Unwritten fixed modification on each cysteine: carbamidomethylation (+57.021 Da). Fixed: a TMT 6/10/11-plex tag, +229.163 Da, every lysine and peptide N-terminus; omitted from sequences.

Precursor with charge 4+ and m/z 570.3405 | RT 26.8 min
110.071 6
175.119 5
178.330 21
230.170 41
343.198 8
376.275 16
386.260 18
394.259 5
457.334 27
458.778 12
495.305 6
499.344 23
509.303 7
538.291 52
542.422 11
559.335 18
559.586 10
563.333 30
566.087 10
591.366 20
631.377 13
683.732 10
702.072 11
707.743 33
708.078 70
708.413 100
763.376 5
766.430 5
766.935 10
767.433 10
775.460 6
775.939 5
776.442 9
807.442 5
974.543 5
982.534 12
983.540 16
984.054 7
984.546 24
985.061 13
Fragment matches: y1 +K = 376.28; y3 +NT = 591.37; y5 +TD = 807.44; y7 2+ +PK = 631.38; b3 2+ +AKE = 394.26; b4 2+ +E = 458.78; b5 2+ +T = 509.30; b9 3+ = 563.33; prec-NH3 4+ = 566.09; cleaved tag = 230.17
Top candidate: AKEETPKTDNTK
Probability: 99%
Competing matches: none
Monoisotopic mass: 2277.3352 Da; Precursor error: -1.0 ppm; Matched intensity: 22%; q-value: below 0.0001; Protein match: E3 ubiquitin-protein ligase RBBP6 (RBBP6, Q7Z6E9); Residues: 1062-1073; Measured neutral mass: 2277.333 Da; Order not shown by the fragments: A1-E3, P6-K7, T8-D9, N10-T11

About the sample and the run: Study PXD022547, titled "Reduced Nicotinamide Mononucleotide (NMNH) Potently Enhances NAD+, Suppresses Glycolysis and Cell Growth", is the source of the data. Sampled organism(s): Homo sapiens. Proteins extracted in 8 M urea, reduced, alkylated, trypsin digested 14 h, TMT sixplex labelled, pooled, desalted, HPLC fractionated; nano-LC-MS/MS on Orbitrap Fusion Lumos in data-dependent acquisition. Experimental condition: material: cultured cells. The digest was prepared with trypsin. The spectra come from Orbitrap Fusion Lumos, and fragmentation was by HCD.